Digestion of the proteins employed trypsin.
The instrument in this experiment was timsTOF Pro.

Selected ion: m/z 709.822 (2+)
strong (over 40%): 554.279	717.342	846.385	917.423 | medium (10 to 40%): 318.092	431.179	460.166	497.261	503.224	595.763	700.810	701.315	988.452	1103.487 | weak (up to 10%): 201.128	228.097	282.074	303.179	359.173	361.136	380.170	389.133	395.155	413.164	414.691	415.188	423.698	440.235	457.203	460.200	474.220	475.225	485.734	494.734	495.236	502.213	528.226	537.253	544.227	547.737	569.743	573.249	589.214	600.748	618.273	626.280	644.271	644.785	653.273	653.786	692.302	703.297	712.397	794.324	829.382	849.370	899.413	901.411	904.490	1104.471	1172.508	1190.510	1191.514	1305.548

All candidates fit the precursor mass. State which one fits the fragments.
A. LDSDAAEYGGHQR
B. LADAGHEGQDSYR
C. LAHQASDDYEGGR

A, namely LDSDAAEYGGHQR. Matched ions (b and y): 19 for A, 2 for B and 2 for C.

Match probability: 99%
Peaks accounted for:
846.385: y7
717.342: y6
917.423: y8
554.279: y5
988.452: y9
595.763: y11 2+
497.261: y4
431.179: b4
1103.487: y10
318.092: internal DSD
701.315: p-NH3 2+
700.810: p-H2O 2+
653.273: y12 2+
573.249: b6
413.164: b4-H2O
537.253: y5-NH3
1305.548: y12
303.179: y2
423.698: y7 2+
440.235: y3
495.236: y9 2+ 13C
494.734: y9 2+
389.133: internal DSDA
502.213: b5
899.413: y8-H2O
485.734: y9-H2O 2+
644.271: y12-H2O 2+
1190.510: y11
474.220: a5
415.188: y7-NH3 2+
414.691: y7-H2O 2+
380.170: internal GGHQ
359.173: y6 2+
1172.508: y11-H2O